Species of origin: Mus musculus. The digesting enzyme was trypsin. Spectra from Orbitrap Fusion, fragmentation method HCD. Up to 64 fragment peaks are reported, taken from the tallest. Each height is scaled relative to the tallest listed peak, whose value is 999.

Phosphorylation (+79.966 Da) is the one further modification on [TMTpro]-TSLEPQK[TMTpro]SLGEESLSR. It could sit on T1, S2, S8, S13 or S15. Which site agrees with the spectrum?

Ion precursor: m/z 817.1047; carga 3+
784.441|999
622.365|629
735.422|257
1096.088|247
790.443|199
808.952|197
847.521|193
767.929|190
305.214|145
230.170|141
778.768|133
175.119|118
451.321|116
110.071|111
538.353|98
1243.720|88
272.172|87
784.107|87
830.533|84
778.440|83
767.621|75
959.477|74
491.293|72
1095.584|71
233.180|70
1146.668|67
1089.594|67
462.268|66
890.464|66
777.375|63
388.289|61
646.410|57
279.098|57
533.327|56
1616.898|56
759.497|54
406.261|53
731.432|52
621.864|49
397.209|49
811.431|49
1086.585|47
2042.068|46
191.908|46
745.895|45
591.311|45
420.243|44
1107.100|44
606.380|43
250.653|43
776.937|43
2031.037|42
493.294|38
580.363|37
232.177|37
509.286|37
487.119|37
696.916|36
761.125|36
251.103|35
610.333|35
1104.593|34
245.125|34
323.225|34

ion(s): y4 at 462.268, y7 at 777.375 and y8 at 890.464 | fits: S8 | does not fit: S13. Agreement with b2 at 493.294, b3 at 606.380 and b4 at 735.422 is found for S8 but not for S2. With the modification on S8 there is a fit to b1 at 406.261, b3 at 606.380 and b4 at 735.422; with it on T1 there is not. The modified site is S8, giving [TMTpro]-TSLEPQK[TMTpro]S[Phospho]LGEESLSR.

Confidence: very high, 99%
Interpreted peaks: [(175.12, "y1"), (245.13, "y2-NH3"), (305.21, "tag ion"), (406.26, "b1"), (462.27, "y4"), (493.29, "b2"), (591.31, "y5"), (606.38, "b3"), (696.92, "b7²⁺"), (731.43, "b8-H3PO4²⁺"), (735.42, "b4"), (777.38, "y7"), (784.44, "parent-H3PO4³⁺"), (808.95, "y12-H3PO4²⁺"), (811.43, "parent-NH3³⁺"), (890.46, "y8"), (959.48, "y9-H3PO4"), (1616.90, "y12-H3PO4")]